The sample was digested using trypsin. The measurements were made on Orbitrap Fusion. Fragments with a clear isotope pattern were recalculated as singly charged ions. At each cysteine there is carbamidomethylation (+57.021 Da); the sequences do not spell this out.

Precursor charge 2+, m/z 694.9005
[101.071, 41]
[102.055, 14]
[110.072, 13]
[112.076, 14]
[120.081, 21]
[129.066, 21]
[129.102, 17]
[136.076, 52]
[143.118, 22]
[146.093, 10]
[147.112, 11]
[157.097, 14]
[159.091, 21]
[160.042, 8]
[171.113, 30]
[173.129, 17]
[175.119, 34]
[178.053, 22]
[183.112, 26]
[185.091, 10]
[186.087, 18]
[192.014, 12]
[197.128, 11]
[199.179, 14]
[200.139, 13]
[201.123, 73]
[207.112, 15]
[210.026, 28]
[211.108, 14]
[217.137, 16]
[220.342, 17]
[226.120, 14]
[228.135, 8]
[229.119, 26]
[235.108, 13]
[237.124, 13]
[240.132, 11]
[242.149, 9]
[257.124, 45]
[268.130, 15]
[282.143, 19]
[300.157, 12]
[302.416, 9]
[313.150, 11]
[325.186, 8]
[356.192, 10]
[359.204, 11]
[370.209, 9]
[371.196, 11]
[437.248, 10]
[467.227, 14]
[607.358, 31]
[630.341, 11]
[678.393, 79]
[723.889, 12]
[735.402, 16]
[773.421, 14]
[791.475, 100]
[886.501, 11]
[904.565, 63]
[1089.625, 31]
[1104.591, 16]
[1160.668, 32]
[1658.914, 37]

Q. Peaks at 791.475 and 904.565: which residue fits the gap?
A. Observed 113.090, residue mass 113.084, matched to leucine or isoleucine (L/I).

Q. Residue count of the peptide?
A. Residue count: 13.

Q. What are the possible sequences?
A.
1) EVAGQIIAGIYVR (confidence 99%)

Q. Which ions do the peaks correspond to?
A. imm(Q) (101.071); a1 (102.055); internal AG (129.066); imm(Y) (136.076); internal VA-28 (143.118); internal VA (171.113); y1 (175.119); internal GQ (186.087); a2 (201.123); b2-18 (211.108); internal VAG (228.135); b2 (229.119); internal QI (242.149); internal AGQ (257.124); b3-18 (282.143); b3 (300.157); internal VAGQ (356.192); internal AGQI (370.209); y3 (437.248); b5-18 (467.227); y5 (607.358); y6 (678.393); y7 (791.475); y8 (904.565); y10 (1089.625); y11 (1160.668)